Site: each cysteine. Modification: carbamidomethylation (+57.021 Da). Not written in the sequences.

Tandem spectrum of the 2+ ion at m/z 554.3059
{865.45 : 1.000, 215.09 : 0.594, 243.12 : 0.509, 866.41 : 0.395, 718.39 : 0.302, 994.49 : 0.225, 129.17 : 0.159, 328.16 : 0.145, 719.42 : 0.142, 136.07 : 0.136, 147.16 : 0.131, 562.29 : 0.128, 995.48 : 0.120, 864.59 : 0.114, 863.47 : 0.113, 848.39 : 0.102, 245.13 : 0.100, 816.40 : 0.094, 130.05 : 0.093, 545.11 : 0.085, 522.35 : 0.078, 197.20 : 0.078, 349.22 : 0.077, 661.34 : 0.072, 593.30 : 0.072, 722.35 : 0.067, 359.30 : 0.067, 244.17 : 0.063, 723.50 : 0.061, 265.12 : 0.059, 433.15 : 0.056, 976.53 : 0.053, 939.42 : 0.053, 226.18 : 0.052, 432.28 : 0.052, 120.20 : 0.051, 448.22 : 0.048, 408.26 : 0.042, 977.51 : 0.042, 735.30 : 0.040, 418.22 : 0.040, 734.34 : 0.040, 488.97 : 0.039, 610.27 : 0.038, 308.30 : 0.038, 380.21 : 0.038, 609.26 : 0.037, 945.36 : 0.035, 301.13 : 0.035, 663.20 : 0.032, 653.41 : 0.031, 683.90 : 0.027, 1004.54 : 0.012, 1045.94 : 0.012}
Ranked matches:
- IEFGVNVTTK: 0.99
PTMs: none | Molecular formula: C50H82N12O16
Fragment assignments: 120.20 immonium F | 129.17 y1-H2O | 147.16 y1 | 215.09 a2 | 243.12 b2 | 349.22 y3 | 433.15 y8²⁺ | 448.22 y4 | 545.11 precursor-H2O²⁺ | 562.29 y5 | 661.34 y6 | 718.39 y7 | 719.42 y7 isotope | 848.39 y8-NH3 | 865.45 y8 | 866.41 y8 isotope | 976.53 y9-H2O | 994.49 y9 | 995.48 y9 isotope

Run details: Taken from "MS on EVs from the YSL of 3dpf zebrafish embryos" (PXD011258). Sample species: Danio rerio. Experimental condition: material: extracellular vesicles. The digesting enzyme was trypsin. Instrument used: LTQ Orbitrap. Fragmentation used: HCD. Fragment masses are of low resolution, good to about 0.5 m/z.